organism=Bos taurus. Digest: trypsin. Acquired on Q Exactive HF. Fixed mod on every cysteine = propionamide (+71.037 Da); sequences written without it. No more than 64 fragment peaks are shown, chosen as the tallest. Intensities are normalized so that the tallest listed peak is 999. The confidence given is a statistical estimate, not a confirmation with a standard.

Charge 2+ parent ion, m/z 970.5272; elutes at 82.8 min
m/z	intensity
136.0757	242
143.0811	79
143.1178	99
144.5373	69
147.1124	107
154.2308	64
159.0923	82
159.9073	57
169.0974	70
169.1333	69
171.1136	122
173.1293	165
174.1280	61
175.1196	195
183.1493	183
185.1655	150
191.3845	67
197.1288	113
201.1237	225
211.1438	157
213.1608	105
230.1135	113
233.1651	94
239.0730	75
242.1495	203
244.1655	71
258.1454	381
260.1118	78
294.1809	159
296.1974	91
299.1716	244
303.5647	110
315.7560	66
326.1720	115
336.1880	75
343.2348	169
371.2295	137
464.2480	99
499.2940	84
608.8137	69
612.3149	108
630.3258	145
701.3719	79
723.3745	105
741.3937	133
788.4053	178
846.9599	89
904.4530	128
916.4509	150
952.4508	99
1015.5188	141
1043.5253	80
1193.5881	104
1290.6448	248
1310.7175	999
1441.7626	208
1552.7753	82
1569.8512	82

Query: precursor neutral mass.
1939.040 Da, the result of (m/z minus 1.00728) times 2.

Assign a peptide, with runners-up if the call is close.
SLGLQMPVVVQSMYIFK
Estimated probability: 99%
Could also be: none found

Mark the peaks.
1310.7175 y11+, 258.1454 b3+, 299.1716 internal GLQ, 136.0757 immonium Y, 201.1237 b2+, 1441.7626 y12+, 242.1495 internal LQ, 788.4053 y6+, 343.2348 a4+, 173.1293 a2+, 294.1809 y2+, 916.4509 y7+, 630.3258 b6+, 1015.5188 y8+, 371.2295 b4+, 171.1136 internal LG, 197.1288 internal PV, 612.3149 b6-H2O+, 147.1124 y1+, 143.1178 internal LG-CO, 296.1974 internal PVV, 499.2940 b5+, 1552.7753 y13-NH3+, 701.3719 y5+, 169.1333 internal PV-CO

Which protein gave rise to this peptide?
Phytanoyl-CoA dioxygenase domain-containing protein 1 (PHYHD1, Q0IIB1), residues 129 to 145.

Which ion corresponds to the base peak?
m/z 1310.7175 is y11+: the last 11 residues (PVVVQSMYIFK), charge 1+.

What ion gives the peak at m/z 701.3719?
m/z 701.3719 is y5+: the last 5 residues (MYIFK), charge 1+.